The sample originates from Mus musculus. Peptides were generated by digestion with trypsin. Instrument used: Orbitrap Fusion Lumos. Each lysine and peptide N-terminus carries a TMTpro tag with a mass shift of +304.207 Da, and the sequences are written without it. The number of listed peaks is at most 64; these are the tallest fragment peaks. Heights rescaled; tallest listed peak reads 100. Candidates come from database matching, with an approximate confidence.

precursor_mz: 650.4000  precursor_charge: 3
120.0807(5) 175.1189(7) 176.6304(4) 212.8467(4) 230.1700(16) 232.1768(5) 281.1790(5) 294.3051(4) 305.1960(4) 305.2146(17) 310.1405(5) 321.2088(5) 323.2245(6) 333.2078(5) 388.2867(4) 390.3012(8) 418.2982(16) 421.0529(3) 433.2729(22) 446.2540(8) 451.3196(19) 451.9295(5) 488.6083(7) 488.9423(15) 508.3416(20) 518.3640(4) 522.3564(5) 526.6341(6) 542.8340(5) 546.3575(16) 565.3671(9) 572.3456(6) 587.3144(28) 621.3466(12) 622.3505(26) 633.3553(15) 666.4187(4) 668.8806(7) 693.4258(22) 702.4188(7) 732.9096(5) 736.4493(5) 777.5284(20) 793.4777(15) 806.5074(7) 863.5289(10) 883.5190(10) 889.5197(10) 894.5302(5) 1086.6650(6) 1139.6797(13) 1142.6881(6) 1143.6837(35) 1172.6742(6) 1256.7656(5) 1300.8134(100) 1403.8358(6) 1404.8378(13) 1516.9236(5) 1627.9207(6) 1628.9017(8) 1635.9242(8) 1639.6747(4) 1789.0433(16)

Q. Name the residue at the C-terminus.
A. R = arginine.

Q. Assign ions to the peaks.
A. 175.1189 -> y1, 777.5284 -> y4, 1086.6650 -> y7, 1143.6837 -> y8, 572.3456 -> y8²⁺, 1256.7656 -> y9, 1403.8358 -> y10, 702.4188 -> y10²⁺, 1516.9236 -> y11, 433.2729 -> b1, 546.3575 -> b2, 693.4258 -> b3, 806.5074 -> b4, 863.5289 -> b5, 1172.6742 -> b8, 518.3640 -> a2, 310.1405 -> int PPD, 120.0807 -> immonium F, 305.2146 -> intact tag

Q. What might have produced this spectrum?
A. QIFIGPPDIKGR, very strong, 99%